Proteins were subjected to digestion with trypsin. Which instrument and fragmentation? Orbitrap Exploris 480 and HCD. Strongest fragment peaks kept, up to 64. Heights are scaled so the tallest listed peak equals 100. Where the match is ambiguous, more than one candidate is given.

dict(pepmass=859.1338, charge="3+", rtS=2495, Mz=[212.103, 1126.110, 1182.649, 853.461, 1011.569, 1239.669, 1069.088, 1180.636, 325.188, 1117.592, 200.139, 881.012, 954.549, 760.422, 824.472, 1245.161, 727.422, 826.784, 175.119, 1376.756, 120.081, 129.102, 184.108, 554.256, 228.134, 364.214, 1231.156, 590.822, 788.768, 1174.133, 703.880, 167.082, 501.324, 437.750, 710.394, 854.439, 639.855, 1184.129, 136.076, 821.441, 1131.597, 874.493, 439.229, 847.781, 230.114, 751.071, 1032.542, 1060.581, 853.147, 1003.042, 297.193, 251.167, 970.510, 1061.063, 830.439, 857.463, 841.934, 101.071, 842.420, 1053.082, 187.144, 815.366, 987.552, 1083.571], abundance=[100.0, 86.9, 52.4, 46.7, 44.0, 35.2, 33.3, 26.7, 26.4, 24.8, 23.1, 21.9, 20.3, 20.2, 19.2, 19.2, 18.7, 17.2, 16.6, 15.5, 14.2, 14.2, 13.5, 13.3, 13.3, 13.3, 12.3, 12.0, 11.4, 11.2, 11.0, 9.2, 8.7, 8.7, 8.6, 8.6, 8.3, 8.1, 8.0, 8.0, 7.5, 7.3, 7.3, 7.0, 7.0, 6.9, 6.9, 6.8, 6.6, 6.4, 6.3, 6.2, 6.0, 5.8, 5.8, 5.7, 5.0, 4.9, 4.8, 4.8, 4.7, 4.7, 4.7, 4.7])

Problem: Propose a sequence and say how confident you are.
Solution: PNINDNFLKLQAGYLFPEIGRR (near certain)

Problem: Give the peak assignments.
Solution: 101.071 imm(Q) | 120.081 imm(F) | 136.076 imm(Y) | 175.119 y1 | 184.108 a2 | 200.139 int NI-28 | 212.103 b2 | 228.134 int NI | 251.167 y4^2 | 297.193 a3 | 325.188 b3 | 364.214 y6^2 | 437.750 y7^2 | 439.229 b4 | 501.324 y4 | 554.256 b5 | 639.855 y11^2 | 703.880 y12^2 | 710.394 y6-17 | 727.422 y6 | 751.071 y19^3 | 760.422 y13^2 | 788.768 y20^3 | 815.366 b7 | 824.472 y14^2 | 826.784 y21^3 | 853.461 prec-17^3 | 857.463 y7-17 | 874.493 y7 | 881.012 y15^2 | 954.549 y16^2 | 1011.569 y17^2 | 1060.581 y18-17^2 | 1069.088 y18^2 | 1117.592 y19-17^2 | 1126.110 y19^2 | 1174.133 y20-17^2 | 1182.649 y20^2 | 1231.156 y21-17^2 | 1239.669 y21^2